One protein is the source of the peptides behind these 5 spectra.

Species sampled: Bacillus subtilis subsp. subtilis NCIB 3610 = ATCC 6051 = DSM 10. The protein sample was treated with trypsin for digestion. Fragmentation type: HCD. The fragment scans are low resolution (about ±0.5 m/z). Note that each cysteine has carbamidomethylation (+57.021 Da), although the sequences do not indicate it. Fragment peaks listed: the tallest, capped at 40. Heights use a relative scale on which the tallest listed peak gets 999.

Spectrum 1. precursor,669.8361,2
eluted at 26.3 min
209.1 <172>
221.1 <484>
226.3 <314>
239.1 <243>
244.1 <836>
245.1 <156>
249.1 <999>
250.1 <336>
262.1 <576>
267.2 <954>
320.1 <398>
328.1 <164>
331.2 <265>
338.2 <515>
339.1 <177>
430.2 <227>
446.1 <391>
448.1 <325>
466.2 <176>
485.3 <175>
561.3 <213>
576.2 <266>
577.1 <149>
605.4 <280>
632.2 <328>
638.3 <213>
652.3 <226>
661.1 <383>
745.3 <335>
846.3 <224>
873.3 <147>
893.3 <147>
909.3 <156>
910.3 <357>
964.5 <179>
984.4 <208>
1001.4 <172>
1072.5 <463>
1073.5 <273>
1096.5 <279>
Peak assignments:
* 262.1 = y2
* 446.1 = y4
* 561.3 = y5
* 632.2 = y6
* 745.3 = y7
* 873.3 = y8
* 1001.4 = y9
* 1072.5 = y10
* 605.4 = y11^2+
* 267.2 = b2
* 338.2 = b3
* 466.2 = b4
* 893.3 = b8
* 964.5 = b9
* 984.4 = y9-NH3
* 249.1 = b2-H2O
* 320.1 = b3-H2O
* 448.1 = b4-H2O
* 576.2 = b5-H2O
* 239.1 = a2
* 661.1 = precursor-H2O^2+
* 1073.5 = y10 13C
Peptide call: EHAQQLADALDK
Est. probability: 0.99

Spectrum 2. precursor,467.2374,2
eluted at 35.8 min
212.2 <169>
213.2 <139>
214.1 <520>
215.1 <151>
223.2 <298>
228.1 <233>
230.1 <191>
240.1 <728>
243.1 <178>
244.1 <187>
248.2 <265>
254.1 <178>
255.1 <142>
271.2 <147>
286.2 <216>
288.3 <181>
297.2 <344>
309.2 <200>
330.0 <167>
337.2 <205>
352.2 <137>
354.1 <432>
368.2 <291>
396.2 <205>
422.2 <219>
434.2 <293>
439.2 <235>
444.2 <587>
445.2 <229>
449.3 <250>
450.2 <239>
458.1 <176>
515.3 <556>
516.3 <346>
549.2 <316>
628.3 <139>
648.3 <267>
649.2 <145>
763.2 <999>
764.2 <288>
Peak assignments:
* 248.2 = y2
* 434.2 = y3
* 549.2 = y4
* 648.3 = y5
* 763.2 = y6
* 286.2 = b3
* 230.1 = y2-H2O
* 458.1 = precursor-H2O^2+
* 649.2 = y5 13C
* 764.2 = y6 13C
Peptide call: GLDVDWTK
Est. probability: 0.99

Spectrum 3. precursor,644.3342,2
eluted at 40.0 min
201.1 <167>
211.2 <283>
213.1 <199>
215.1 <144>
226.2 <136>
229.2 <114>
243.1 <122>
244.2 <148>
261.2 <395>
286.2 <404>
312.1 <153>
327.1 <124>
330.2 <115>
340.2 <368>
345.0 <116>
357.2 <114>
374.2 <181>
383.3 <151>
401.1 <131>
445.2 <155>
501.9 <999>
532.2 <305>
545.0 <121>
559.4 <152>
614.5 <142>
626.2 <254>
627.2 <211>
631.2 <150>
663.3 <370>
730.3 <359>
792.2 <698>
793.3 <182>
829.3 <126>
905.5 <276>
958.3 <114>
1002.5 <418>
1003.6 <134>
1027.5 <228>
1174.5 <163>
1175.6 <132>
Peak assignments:
* 261.2 = y2
* 374.2 = y3
* 445.2 = y4
* 532.2 = y5
* 663.3 = y6
* 792.2 = y7
* 905.5 = y8
* 1002.5 = y9
* 501.9 = y9^2+
* 559.4 = y10^2+
* 1174.5 = y11
* 286.2 = b3
* 383.3 = b4
* 1027.5 = b10
* 243.1 = y2-H2O
* 244.2 = y2-NH3
* 357.2 = y3-NH3
* 793.3 = y7 13C
* 1003.6 = y9 13C
* 1175.6 = y11 13C
Peptide call: LGDPIEMSALNK
Est. probability: 0.99

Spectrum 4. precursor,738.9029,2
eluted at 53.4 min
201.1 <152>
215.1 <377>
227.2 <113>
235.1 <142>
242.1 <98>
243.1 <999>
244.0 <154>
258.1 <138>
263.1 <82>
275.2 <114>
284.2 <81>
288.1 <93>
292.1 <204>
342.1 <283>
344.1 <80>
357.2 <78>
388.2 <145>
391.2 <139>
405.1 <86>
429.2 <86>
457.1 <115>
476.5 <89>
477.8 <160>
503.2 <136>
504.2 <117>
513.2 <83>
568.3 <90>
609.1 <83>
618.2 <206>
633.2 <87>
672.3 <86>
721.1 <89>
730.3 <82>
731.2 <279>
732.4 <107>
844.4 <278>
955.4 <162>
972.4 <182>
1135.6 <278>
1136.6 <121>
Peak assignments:
* 275.2 = y2
* 388.2 = y3
* 503.2 = y4
* 618.2 = y5
* 731.2 = y6
* 844.4 = y7
* 972.4 = y8
* 1135.6 = y9
* 568.3 = y9^2+
* 243.1 = b2
* 342.1 = b3
* 633.2 = b5
* 258.1 = y2-NH3
* 357.2 = y6-H2O^2+
* 955.4 = y8-NH3
* 215.1 = a2
* 732.4 = y6 13C
* 1136.6 = y9 13C
Peptide call: IEVYQLIDDIQK
Est. probability: 0.99

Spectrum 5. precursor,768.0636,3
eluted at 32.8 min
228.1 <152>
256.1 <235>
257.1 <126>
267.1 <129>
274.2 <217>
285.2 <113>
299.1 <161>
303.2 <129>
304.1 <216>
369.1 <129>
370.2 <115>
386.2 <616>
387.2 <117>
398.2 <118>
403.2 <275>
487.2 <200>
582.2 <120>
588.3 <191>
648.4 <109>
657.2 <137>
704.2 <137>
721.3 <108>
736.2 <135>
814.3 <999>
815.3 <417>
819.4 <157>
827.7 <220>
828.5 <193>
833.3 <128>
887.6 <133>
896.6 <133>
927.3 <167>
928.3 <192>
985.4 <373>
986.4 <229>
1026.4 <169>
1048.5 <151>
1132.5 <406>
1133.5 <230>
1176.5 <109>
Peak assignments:
* 303.2 = y2
* 833.3 = y7
* 1048.5 = y9
* 1176.5 = y10
* 657.2 = y11^2+
* 896.6 = y15^2+
* 228.1 = b3
* 299.1 = b4
* 398.2 = b5
* 648.4 = b7
* 285.2 = y2-H2O
* 887.6 = y15-H2O^2+
* 827.7 = y14^2+ or b16-NH3^2+
Peptide call: LGGAVLHPLMHQNTSNLSEQR
Est. probability: 0.99

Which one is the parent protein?
Polyketide synthase PksN (pksN, O31782).